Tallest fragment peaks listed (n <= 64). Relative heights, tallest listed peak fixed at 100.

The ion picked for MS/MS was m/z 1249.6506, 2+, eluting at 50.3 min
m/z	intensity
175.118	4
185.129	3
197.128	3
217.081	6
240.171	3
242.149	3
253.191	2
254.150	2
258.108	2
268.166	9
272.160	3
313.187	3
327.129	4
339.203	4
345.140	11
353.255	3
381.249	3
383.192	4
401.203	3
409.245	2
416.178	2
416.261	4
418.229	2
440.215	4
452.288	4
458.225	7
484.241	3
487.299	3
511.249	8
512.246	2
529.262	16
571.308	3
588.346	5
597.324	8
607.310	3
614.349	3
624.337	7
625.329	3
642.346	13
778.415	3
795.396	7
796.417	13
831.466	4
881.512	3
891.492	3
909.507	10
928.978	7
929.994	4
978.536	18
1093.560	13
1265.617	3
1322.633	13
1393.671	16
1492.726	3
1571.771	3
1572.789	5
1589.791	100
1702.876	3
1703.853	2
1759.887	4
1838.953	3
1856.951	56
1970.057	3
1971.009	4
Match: ALSEQLPGIPVAGGDDFGSVTAGLAR
ID confidence: confident, 99%
Modifications: none | Monoisotopic mass: 2497.2813 Da | Mass error: +2.2 ppm | Share of listed intensity explained: 87% | Bond coverage: 19 of 25 | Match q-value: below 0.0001 | Precursor neutral mass: 2497.287 Da
What each peak is:
y1+	175.118
b2+	185.129
int(PV)	197.128
int(SE)	217.081
int(QL)	242.149
b3-H2O+	254.150
int(EQ)	258.108
int(LPG)	268.166
b3+	272.160
int(AGLA)	313.187
int(SEQ-H2O)	327.129
int(QLP)	339.203
int(SEQ)	345.140
int(LPGI)	381.249
b4-H2O+	383.192
b4+	401.203
y4+	416.261
int(LSEQ)	458.225
y5+	487.299
b5-H2O+	511.249
b5+	529.262
y6+	588.346
a6+	614.349
b6-H2O+	624.337
b6+	642.346
b8-H2O+	778.415
y17++	795.396
b8+	796.417
y9+	831.466
a9+	881.512
b9-H2O+	891.492
b9+	909.507
y20++	928.978
y10+	978.536
y11+	1093.560
y13+	1265.617
y14+	1322.633
y15+	1393.671
y16+	1492.726
y17-H2O+	1571.771
y17+	1589.791
y18+	1702.876
y19+	1759.887
y20-H2O+	1838.953
y20+	1856.951

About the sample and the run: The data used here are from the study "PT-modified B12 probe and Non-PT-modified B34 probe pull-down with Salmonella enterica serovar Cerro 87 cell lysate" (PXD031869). Sample source (organism): Salmonella enterica subsp. enterica serovar Cerro. Sample details: strain: Cerro 87; material: cell lysate pull-down; medium: LB; treatment: PT-modified DNA probe B12 pull-down. Enzymatic digestion was performed using trypsin. Acquisition instrument: Q Exactive.